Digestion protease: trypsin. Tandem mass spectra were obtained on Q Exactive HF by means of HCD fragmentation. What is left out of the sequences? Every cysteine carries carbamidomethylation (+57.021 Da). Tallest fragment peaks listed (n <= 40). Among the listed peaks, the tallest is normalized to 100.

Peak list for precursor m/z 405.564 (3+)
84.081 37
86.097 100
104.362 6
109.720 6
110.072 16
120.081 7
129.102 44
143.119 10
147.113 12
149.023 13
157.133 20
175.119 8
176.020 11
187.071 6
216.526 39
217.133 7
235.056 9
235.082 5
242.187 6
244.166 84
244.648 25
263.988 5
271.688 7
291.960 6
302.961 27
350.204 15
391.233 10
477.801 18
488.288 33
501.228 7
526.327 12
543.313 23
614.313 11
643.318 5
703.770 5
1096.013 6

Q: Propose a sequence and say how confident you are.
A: LKEGEGLPFPK
Reliability: high

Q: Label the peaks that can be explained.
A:
y1	147.113
y2	244.166
y3	391.233
y4	488.288
y4++	244.648
b2	242.187
b6	614.313
y1-H2O	129.102
int(EG)	187.071
K-NH3 immonium	84.081
L/I immonium	86.097
F immonium	120.081

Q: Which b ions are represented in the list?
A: b2 and b6.

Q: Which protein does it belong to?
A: DBF4-type zinc finger-containing protein 2 (ZDBF2, Q9HCK1), residues 2019 to 2029.

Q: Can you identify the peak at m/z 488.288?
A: The identity of the m/z 488.288 peak is y4: the last 4 residues (PFPK), charge 1+.

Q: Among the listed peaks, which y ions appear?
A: y1, y2, y3 and y4.